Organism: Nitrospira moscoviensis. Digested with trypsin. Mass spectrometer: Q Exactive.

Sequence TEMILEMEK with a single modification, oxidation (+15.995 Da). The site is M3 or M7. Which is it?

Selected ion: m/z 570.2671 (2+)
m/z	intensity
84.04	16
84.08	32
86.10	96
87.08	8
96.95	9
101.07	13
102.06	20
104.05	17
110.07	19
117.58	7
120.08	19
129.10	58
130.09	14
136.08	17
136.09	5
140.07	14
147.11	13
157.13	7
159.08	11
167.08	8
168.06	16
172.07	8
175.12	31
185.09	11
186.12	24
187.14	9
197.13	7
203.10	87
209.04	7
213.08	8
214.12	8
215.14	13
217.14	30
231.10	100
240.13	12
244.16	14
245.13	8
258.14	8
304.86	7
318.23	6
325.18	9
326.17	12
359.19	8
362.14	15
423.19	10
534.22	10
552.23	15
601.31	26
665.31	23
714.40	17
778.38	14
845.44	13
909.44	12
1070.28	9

Checked against b(3) at 362.14, y(4) at 552.23 and y(5) at 665.31: M7 fits, no fit for M3. So it is M7: TEMILEM(+15.99)EK.

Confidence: very strong, 99%
Peak annotations:
84.04: imm. E-H2O
84.08: imm. K-NH3
86.10: imm. L/I
102.06: imm. E
104.05: imm. M
129.10: y(1)-H2O
130.09: y(1)-NH3
147.11: y(1)
203.10: a(2)
213.08: b(2)-H2O
217.14: int MI-CO
231.10: b(2)
245.13: int MI
258.14: y(2)-H2O
359.19: y(3)-CH4SO
362.14: b(3)
423.19: y(3)
534.22: y(4)-H2O
552.23: y(4)
665.31: y(5)
714.40: y(6)-CH4SO
845.44: y(7)-CH4SO
909.44: y(7)